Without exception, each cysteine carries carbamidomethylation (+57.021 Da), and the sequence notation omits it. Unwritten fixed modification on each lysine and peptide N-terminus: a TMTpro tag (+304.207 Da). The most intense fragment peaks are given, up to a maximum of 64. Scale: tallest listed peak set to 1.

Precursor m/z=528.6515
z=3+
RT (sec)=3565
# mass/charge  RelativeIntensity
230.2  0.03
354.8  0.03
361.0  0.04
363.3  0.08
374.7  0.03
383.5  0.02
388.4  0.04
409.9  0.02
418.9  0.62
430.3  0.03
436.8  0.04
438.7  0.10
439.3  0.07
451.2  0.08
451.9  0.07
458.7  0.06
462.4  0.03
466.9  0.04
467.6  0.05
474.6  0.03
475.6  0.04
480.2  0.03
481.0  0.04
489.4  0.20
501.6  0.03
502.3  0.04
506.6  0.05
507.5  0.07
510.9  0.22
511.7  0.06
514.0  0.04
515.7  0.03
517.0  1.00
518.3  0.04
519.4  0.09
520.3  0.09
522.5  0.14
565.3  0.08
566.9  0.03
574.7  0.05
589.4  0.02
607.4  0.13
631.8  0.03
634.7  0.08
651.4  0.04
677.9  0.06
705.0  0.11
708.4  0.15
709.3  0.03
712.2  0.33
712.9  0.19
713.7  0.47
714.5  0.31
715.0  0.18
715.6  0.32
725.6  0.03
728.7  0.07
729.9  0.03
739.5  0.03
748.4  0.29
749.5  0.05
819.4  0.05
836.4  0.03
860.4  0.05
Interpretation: FLRDPEAK (secure)
PTMs: only the fixed ones; Mass error: -0.1 ppm; Explained intensity: 19%; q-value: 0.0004; Protein's organism: Mus musculus
Fragment annotation: 418.9 [b4++] | 748.4 [y4+] | 522.5 [y2+] | 565.3 [b2+] | 451.2 [y1+] | 749.5 [y4+ isotope] | 651.4 [y3+] | 374.7 [y4++] | 836.4 [b4+]

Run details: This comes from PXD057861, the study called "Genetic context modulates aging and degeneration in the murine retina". Biological source: Mus musculus. Experimental condition: material: retina; mixed conditions: nine mouse strains at 4, 12 and 18 months, both sexes, plus pooled carrier channel. Proteolytic enzyme: trypsin. Which instrument and fragmentation? Orbitrap Eclipse and CID. Fragment masses are of low resolution, good to about 0.5 m/z.